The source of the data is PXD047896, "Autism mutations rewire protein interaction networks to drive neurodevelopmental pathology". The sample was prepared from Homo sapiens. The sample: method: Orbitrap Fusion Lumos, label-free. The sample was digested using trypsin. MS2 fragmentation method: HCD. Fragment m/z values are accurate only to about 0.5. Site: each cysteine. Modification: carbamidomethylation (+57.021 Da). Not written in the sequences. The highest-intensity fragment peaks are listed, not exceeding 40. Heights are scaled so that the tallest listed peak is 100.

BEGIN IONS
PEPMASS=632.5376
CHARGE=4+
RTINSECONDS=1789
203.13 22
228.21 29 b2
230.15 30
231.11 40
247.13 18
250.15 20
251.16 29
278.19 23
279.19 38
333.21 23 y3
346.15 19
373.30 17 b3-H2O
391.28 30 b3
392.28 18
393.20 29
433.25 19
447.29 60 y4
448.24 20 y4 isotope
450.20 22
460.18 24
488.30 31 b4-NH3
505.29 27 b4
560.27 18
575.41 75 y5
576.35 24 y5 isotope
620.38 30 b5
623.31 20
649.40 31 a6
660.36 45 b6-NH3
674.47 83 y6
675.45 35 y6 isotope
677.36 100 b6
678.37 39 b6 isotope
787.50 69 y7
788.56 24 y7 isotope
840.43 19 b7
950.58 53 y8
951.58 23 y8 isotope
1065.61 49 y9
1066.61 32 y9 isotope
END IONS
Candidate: KVYNDGYDDDNYDYIVKNGEK
ID confidence: near certain
Monoisotopic mass: 2526.1187 Da
Mass error: +1.0 ppm
Matched intensity: 71%
Bond coverage: 13 of 20
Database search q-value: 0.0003
From protein: Dual specificity tyrosine-phosphorylation-regulated kinase 1A (DYRK1A, Q13627)
Location: 134-154
Precursor neutral mass: 2526.121 Da